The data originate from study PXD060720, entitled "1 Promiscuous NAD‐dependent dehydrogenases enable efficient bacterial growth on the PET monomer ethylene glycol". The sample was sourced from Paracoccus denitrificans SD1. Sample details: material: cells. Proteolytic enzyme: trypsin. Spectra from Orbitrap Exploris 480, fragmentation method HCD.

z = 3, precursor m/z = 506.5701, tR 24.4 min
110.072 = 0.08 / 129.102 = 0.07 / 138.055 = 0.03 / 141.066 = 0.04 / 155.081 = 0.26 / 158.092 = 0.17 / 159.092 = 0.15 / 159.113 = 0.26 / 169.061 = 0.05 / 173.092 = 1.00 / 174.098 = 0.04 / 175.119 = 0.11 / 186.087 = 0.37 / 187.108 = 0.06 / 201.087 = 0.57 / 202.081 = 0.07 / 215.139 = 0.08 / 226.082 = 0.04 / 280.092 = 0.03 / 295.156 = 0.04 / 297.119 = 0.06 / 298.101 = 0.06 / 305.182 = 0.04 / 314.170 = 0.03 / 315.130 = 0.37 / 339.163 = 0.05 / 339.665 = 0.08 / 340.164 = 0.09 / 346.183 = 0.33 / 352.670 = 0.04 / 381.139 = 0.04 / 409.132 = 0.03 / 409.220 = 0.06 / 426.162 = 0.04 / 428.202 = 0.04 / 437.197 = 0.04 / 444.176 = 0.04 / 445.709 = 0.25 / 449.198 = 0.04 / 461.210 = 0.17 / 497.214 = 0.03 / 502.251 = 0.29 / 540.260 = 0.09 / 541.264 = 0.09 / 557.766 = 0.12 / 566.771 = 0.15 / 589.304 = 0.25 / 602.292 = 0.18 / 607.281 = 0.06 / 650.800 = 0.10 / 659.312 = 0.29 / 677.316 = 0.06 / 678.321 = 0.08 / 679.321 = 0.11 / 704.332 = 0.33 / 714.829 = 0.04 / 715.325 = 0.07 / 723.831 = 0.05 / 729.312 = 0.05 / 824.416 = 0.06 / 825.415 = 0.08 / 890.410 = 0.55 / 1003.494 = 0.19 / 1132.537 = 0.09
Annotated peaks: a2 at 173.092, b2 at 201.087, y7 at 890.410, b3 at 315.130, int(NA) at 186.087, y3 at 346.183, y6 at 704.332, y11^2+ at 659.312, y8^2+ at 502.251, y7^2+ at 445.709, y5 at 589.304, y8 at 1003.494, y10^2+ at 602.292, y1-17 at 158.092, y4 at 461.210, imm W at 159.092, y9^2+ at 566.771, y9-18^2+ at 557.766, y1 at 175.119, y11-17^2+ at 650.800, y9 at 1132.537, y12-17^2+ at 715.325, b3-18 at 297.119, b3-17 at 298.101, y12^2+ at 723.831, y12-18^2+ at 714.829, y7-17^2+ at 437.197, int(ENAE) at 444.176, y6^2+ at 352.670, y5^2+ at 295.156, a2 isotope at 174.098, int(AEI) at 314.170
Likeliest peptide: AENAEIWDKDGNR - 99%
Modified residues: none
Calculated monoisotopic mass: 1516.6906 Da
Precursor error: -1.4 ppm
Explained intensity: 74%
Bonds covered: 11 of 12
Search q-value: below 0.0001
Precursor neutral mass: 1516.688 Da
Order not fixed by the main ion series: G11-N12
Likely also present: GGSMHMFSR/2 at m/z 505.22, with b3 at 202.081, y3 at 409.220, y4 at 540.260, y5 at 677.316